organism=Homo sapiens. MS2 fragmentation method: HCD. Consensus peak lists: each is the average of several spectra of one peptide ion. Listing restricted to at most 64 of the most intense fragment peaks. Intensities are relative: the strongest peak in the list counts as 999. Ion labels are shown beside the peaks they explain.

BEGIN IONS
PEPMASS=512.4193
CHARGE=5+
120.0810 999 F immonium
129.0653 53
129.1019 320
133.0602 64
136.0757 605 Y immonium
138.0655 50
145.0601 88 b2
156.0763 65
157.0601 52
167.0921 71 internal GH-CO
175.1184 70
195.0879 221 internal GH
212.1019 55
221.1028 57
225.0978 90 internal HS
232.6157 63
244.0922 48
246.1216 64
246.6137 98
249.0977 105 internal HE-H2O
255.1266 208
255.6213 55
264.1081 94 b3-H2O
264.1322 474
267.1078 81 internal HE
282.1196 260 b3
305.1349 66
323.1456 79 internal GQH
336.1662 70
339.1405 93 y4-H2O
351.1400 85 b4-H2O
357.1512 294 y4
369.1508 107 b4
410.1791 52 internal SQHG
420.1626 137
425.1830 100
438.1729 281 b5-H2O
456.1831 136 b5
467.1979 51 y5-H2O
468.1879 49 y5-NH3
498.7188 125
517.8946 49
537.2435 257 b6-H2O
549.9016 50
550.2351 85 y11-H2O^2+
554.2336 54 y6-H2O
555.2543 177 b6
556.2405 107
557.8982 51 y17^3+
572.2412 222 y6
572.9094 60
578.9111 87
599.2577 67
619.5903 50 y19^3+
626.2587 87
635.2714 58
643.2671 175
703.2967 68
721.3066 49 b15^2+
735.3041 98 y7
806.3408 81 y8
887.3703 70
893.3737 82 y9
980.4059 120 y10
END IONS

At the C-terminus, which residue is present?
Glycine (G)

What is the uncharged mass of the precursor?
The expression (m/z − 1.00728) × 5 evaluates to 2557.060 Da.

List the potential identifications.
SGHSSVFGQHESGSGHSSAYSQHGSG
Match confidence: 0.99
Close rivals: -

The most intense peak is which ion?
Ion: F immonium. m/z: 120.0810. Corresponds to the immonium ion of phenylalanine.

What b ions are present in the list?
b2, b3, b4, b5, b6 and b15.